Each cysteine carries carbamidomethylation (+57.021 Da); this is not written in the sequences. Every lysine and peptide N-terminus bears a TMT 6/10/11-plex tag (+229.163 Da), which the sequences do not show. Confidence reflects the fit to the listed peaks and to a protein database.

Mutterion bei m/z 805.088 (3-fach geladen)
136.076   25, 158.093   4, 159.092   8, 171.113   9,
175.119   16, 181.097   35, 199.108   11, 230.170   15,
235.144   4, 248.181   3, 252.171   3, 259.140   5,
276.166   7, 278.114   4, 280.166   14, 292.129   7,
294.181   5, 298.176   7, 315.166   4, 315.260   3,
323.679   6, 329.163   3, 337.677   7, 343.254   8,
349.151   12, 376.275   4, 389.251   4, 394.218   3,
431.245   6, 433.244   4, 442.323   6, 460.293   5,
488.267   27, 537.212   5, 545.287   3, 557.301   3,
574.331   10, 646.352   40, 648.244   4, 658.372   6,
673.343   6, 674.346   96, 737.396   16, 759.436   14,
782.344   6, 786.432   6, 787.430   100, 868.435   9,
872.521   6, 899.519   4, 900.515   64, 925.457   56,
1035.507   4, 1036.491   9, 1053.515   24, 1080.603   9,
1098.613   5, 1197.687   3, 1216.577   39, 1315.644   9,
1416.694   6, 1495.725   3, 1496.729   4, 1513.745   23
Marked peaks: 136.076 = imm Y, 158.093 = y1-NH3+, 159.092 = imm W, 171.113 = int PT-CO, 175.119 = y1+, 181.097 = int PT-H2O, 199.108 = int PT, 230.170 = intact tag, 259.140 = y2-NH3+, 276.166 = y2+, 278.114 = int YN, 280.166 = int PTV-H2O, 292.129 = int YQ, 298.176 = int PTV, 349.151 = int YQG, 389.251 = y3+, 431.245 = b2+, 460.293 = y4+, 488.267 = b3+, 557.301 = y5-NH3+, 574.331 = y5+, 646.352 = a4+, 674.346 = b4+, 737.396 = y6+, 759.436 = a5+, 787.430 = b5+, 868.435 = y7+, 872.521 = a6+, 900.515 = b6+, 925.457 = y8+, 1035.507 = y9-H2O+, 1036.491 = y9-NH3+, 1053.515 = y9+, 1080.603 = b8-H2O+, 1098.613 = b8+, 1197.687 = b9+, 1216.577 = y10+, 1315.644 = y11+, 1416.694 = y12+, 1495.725 = y13-H2O+, 1496.729 = y13-NH3+, 1513.745 = y13+
Candidates, best first:
  SNGWILPTVYQGMYNAITR 99%
PTMs: only the fixed ones
Elemental formula: C107[13C]4H170N27[15N]O30S
Theoretical neutral mass: 2412.2463 Da
Intensity explained: 88%
Backbone bonds with an ion: 17 of 18
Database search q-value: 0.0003

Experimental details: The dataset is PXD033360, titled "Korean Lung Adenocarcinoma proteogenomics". In terms of species, the sample is from Homo sapiens. The sample: material: lung tissue; clinical group: never-smoker lung adenocarcinoma without EGFR or ALK alteration; extract: tryptic peptides, high-pH reversed-phase fraction, global proteome; fraction: 23. Digested with trypsin. Acquisition: HCD on Q Exactive.